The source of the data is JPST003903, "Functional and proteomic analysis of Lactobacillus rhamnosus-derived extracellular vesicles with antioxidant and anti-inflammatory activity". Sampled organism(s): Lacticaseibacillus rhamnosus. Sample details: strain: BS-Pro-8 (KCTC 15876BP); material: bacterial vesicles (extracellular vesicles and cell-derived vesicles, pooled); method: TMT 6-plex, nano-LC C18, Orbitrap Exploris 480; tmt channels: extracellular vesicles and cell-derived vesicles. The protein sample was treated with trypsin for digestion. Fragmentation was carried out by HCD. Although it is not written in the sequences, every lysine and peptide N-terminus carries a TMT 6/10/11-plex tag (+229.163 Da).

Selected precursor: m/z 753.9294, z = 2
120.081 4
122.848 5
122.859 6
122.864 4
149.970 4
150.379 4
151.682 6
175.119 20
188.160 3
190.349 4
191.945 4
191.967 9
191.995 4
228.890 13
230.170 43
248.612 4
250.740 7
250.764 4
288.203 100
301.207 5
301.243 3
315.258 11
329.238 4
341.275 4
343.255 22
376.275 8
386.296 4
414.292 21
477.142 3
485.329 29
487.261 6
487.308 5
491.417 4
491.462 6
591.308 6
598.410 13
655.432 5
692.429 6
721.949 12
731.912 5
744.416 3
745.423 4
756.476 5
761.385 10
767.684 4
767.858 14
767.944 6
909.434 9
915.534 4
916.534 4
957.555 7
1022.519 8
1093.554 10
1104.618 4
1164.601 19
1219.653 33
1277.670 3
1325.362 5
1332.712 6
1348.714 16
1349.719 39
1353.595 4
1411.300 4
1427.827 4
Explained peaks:
mz,ion
175.119,y(1) +R
288.203,y(2) +I
909.434,y(8)
1022.519,y(9) +L
1093.554,y(10) +A
1164.601,y(11) +A
343.255,b(1) +L
414.292,b(2) +A
485.329,b(3) +A
598.410,b(4) +L
655.432,b(5) +G
756.476,b(6) +T
957.555,b(8) +SN
1104.618,b(9) +F
1219.653,b(10) +D
1332.712,b(11) +I
315.258,a(1)
386.296,a(2)
745.423,p-NH3++
120.081,imm. F
230.170,intact tag
Putative peptide: LAALGTSNFDIR
Chance of being right: 99%
Alternatives: n/a
PTMs: only the fixed ones; Formula: C64[13C]4H112N17[15N]O20; Share of listed intensity explained: 58%; Residues whose order the peaks leave open: S7-N8